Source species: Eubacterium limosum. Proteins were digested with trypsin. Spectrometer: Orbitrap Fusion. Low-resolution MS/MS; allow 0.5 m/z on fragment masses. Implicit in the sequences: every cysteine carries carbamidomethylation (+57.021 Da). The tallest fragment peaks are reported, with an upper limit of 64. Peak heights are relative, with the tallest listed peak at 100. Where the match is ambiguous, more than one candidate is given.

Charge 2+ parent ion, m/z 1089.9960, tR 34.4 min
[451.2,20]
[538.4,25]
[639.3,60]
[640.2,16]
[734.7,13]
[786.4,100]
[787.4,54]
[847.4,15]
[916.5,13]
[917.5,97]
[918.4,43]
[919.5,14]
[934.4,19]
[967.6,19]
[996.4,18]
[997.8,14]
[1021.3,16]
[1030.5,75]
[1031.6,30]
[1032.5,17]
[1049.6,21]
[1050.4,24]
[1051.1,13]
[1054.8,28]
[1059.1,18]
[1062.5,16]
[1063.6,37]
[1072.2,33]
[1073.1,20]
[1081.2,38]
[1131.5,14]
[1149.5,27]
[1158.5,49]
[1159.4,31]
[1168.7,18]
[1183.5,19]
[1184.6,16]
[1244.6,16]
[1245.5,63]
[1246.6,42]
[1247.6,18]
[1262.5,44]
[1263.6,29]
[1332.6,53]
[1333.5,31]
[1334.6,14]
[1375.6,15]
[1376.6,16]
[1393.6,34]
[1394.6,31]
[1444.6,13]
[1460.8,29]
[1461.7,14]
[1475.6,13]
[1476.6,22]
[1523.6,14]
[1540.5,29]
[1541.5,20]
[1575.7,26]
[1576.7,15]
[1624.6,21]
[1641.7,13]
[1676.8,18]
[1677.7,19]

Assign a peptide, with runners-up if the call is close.
1) NMEQTDQSSGALMFTSYIR: high, 99%

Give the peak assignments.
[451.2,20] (y(3))
[538.4,25] (y(4))
[639.3,60] (y(5))
[640.2,16] (y(5) isotope)
[734.7,13] (unassigned)
[786.4,100] (y(6))
[787.4,54] (y(6) isotope)
[847.4,15] (b(7))
[916.5,13] (unassigned)
[917.5,97] (y(7))
[918.4,43] (y(7) isotope)
[919.5,14] (unassigned)
[934.4,19] (b(8))
[967.6,19] (y(17)++)
[996.4,18] (unassigned)
[997.8,14] (unassigned)
[1021.3,16] (b(9))
[1030.5,75] (y(8))
[1031.6,30] (y(8) isotope)
[1032.5,17] (unassigned)
[1049.6,21] (unassigned)
[1050.4,24] (a(10))
[1051.1,13] (unassigned)
[1054.8,28] (unassigned)
[1059.1,18] (unassigned)
[1062.5,16] (unassigned)
[1063.6,37] (unassigned)
[1072.2,33] (unassigned)
[1073.1,20] (unassigned)
[1081.2,38] (prec-H2O++)
[1131.5,14] (b(11)-H2O)
[1149.5,27] (b(11))
[1158.5,49] (y(10))
[1159.4,31] (y(10) isotope)
[1168.7,18] (unassigned)
[1183.5,19] (unassigned)
[1184.6,16] (unassigned)
[1244.6,16] (b(12)-H2O)
[1245.5,63] (y(11))
[1246.6,42] (y(11) isotope)
[1247.6,18] (unassigned)
[1262.5,44] (b(12))
[1263.6,29] (b(12) isotope)
[1332.6,53] (y(12))
[1333.5,31] (y(12) isotope)
[1334.6,14] (unassigned)
[1375.6,15] (b(13)-H2O)
[1376.6,16] (b(13)-NH3)
[1393.6,34] (b(13))
[1394.6,31] (b(13) isotope)
[1444.6,13] (unassigned)
[1460.8,29] (y(13))
[1461.7,14] (y(13) isotope)
[1475.6,13] (unassigned)
[1476.6,22] (unassigned)
[1523.6,14] (b(14)-NH3)
[1540.5,29] (b(14))
[1541.5,20] (b(14) isotope)
[1575.7,26] (y(14))
[1576.7,15] (y(14) isotope)
[1624.6,21] (b(15)-NH3)
[1641.7,13] (b(15))
[1676.8,18] (y(15))
[1677.7,19] (y(15) isotope)

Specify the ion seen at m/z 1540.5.
Peak at m/z 1540.5, assigned b(14): the first 14 residues (NMEQTDQSSGALMF), charge 1+.

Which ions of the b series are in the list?
b7, b8, b9, b11, b12, b13, b14 and b15.